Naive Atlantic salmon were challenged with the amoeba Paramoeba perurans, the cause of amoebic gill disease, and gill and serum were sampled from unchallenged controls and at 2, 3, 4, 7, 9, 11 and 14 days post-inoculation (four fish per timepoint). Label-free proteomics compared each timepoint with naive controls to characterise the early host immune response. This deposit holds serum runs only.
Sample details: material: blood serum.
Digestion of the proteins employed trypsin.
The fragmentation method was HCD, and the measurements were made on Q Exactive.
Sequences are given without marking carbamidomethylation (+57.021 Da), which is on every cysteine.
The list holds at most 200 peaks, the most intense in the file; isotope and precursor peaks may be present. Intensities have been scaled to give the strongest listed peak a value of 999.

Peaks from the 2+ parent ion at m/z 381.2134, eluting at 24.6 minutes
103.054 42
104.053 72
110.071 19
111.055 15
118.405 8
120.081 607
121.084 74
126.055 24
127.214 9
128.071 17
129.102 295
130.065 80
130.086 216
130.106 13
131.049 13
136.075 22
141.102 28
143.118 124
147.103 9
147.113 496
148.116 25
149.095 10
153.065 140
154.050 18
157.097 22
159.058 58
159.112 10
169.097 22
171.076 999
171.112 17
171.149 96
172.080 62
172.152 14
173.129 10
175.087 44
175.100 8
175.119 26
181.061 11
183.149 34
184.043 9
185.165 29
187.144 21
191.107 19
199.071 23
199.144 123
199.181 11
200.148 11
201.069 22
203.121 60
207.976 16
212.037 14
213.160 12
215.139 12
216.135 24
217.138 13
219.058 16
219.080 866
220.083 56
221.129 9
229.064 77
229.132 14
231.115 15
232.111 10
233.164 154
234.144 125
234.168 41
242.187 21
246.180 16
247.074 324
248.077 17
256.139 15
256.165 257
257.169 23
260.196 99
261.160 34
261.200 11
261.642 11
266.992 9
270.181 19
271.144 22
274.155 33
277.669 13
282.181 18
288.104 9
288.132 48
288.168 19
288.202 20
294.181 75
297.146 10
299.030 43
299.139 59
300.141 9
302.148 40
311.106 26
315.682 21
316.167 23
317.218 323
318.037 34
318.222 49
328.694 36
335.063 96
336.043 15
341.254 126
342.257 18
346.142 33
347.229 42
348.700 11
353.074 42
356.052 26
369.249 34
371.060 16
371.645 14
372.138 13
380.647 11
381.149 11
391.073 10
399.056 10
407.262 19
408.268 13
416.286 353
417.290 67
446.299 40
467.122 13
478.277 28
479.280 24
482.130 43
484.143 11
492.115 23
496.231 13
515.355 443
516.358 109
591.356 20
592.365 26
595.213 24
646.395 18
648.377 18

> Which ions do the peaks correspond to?
immonium M 104.053
y1-H2O 129.102
y1-NH3 130.086
y1-H2O isotope 130.106
y1 147.113
y1 isotope 148.116
a2 219.080
a2 isotope 220.083
b2-H2O 229.064
y2-H2O 242.187
b2 247.074
b2 isotope 248.077
internal VVG 256.165
internal VVG isotope 257.169
y2 260.196
y2 isotope 261.200
internal VGI 270.181
y3 317.218
y3 isotope 318.222
b3 346.142
internal VVGI 369.249
y4 416.286
y4 isotope 417.290
y5 515.355
y5 isotope 516.358
y6 646.395

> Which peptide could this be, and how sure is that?
DMVVGIK (prob. 99%)

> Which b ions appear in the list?
b2 and b3.

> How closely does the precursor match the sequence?
Expected m/z 381.2149; deviation -4.0 ppm.

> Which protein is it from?
Fructose-bisphosphate aldolase (ALDOA, C0H9I1), residues 101 to 107.